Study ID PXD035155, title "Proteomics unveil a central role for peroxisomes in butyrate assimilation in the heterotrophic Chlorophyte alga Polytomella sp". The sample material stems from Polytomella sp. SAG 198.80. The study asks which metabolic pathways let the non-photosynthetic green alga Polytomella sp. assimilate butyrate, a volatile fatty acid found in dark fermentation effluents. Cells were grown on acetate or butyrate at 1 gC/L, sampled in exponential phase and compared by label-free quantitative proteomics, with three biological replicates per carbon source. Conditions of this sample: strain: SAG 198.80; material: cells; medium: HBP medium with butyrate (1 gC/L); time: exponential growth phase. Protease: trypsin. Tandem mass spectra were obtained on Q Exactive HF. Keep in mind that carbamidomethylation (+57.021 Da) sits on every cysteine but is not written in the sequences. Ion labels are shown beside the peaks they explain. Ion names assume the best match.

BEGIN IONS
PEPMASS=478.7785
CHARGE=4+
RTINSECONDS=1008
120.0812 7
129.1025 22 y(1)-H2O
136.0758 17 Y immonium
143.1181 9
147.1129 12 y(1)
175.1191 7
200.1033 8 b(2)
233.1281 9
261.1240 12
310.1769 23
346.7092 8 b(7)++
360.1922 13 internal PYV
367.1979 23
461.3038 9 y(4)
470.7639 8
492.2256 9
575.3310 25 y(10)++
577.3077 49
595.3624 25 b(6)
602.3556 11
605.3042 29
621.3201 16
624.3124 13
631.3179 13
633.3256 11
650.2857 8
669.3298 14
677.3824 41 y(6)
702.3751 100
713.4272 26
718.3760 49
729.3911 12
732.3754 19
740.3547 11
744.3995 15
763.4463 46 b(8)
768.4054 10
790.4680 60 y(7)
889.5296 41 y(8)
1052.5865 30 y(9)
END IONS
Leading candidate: AQVKPAPAPYVLTDVSKK
Assignment confidence: almost certain, 99%
PTMs: none
Elemental formula: C88H146N22O25
Precursor error: +1.0 ppm
Matched intensity: 41%
Bonds covered: 10 of 17
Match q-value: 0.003
Termini: one end was not made by the enzyme
Order taken from the database: A1-Q2, V3-A6, T13-D14, V15-K17